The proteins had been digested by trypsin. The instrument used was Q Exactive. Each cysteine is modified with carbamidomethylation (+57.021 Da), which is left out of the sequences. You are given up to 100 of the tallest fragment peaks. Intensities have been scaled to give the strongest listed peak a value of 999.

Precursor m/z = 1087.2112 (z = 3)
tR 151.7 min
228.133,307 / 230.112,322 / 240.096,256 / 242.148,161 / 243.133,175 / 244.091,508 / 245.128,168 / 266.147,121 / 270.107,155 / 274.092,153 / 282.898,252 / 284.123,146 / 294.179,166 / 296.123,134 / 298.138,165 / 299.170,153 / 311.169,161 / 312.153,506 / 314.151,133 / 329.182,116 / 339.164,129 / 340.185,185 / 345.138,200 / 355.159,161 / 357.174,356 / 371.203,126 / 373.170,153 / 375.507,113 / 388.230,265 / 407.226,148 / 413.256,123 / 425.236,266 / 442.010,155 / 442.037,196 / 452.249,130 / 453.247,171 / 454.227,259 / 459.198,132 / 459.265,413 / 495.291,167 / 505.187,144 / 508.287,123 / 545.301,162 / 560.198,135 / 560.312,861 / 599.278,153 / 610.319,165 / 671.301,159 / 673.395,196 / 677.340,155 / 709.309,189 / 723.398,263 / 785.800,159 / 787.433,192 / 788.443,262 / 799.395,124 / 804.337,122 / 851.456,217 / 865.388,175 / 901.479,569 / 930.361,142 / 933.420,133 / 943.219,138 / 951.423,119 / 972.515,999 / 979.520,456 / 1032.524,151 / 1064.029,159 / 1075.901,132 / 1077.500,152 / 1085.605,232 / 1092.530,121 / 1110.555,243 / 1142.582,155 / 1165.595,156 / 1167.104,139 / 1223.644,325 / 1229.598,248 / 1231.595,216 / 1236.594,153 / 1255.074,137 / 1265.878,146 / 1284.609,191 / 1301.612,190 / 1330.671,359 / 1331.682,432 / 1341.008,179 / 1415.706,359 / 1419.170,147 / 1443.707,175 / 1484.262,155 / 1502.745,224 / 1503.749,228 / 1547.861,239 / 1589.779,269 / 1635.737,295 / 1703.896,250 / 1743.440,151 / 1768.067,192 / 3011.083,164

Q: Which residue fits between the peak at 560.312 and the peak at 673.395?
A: The interval measures 113.083 and matches leucine or isoleucine (L/I), residue mass 113.084.

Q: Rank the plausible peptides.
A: {"DPVIGQLQQMIDGFQSSSDQLANNITANVR": "high, 90%"}

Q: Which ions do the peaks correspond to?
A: internal IGQ = 299.17, internal NIT-H2O = 311.17, b3 = 312.15, internal NIT = 329.18, internal DQL = 357.17, y3-NH3 = 371.20, y3 = 388.23, b4-H2O = 407.23, b4 = 425.24, y4 = 459.27, internal PVIGQ = 495.29, y5 = 560.31, b6 = 610.32, y6 = 673.40, b7 = 723.40, y7 = 787.43, b8 = 851.46, y8 = 901.48, y9 = 972.52, b9 = 979.52, y10 = 1085.61, b10 = 1110.56, b11 = 1223.64, y13 = 1415.71, y14 = 1502.75, y14 iso1 = 1503.75, y15 = 1589.78

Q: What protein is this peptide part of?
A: Enhancer of mRNA-decapping protein 4 (EDC4, A0A671V9L7), residues 1163 to 1192.